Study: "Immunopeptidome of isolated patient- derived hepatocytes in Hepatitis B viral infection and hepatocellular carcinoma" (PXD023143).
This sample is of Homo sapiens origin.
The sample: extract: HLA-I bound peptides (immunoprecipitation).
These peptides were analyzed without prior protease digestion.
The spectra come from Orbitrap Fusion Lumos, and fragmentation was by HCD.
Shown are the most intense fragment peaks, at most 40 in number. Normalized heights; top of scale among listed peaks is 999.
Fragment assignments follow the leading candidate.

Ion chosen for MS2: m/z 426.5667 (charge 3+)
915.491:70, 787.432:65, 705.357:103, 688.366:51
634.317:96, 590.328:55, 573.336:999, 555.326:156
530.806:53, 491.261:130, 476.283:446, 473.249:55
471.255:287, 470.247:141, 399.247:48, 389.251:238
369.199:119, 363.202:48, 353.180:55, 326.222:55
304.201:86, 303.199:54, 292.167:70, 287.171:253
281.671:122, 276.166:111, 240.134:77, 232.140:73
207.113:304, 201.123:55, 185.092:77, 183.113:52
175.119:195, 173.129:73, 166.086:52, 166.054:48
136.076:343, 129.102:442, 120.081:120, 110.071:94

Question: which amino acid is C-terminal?
R = arginine.

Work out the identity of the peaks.
573.336 = y5+; 476.283 = y4+; 136.076 = imm Y; 207.113 = a2+; 471.255 = internal KQVD; 287.171 = y5++; 389.251 = y3+; 175.119 = y1+; 555.326 = y5-H2O+; 491.261 = b4+; 276.166 = y2+; 705.357 = b6+; 185.092 = internal PS; 173.129 = internal SI-CO; 292.167 = internal YK; 915.491 = y8+; 787.432 = y7+; 473.249 = b4-H2O+; 201.123 = internal SI; 590.328 = b5+; 353.180 = b6++; 183.113 = internal SI-H2O; 688.366 = y6+; 363.202 = b3+

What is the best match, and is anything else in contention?
AYKQVDPSITR
Est. probability: 0.99